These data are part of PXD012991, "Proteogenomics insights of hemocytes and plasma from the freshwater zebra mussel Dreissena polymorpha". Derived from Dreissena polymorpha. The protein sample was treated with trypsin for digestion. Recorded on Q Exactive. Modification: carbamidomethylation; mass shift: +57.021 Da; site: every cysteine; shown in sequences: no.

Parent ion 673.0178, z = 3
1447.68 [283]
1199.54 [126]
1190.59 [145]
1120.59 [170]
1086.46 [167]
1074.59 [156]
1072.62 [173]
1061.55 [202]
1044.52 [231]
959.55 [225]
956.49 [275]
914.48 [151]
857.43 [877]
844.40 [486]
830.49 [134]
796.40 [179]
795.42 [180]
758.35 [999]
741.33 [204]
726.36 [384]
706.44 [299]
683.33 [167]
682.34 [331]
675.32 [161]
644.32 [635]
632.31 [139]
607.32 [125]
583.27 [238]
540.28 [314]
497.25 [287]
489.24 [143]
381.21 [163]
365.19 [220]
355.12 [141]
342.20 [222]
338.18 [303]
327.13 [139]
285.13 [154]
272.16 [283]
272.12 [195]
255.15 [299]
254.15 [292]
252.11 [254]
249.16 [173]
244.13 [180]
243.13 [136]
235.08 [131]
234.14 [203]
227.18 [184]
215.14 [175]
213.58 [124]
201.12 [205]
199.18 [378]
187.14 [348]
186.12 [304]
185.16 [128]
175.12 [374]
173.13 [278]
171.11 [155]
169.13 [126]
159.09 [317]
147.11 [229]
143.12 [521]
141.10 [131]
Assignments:
175.12 → y1 +R
497.25 → y5
644.32 → y6 +F
758.35 → y7 +N
857.43 → y8 +V
956.49 → y9 +V
1190.59 → y11 +SF
1447.68 → y13 +PC
171.11 → b2 +GL
272.16 → b3 +T
914.48 → b9
1061.55 → b10 +F
255.15 → y2-NH3
741.33 → y7-NH3
254.15 → b3-H2O
1044.52 → b10-NH3
143.12 → a2
Best hit: GLTIGKPCSFVVNFN(-17.03)GAPR, probability 65%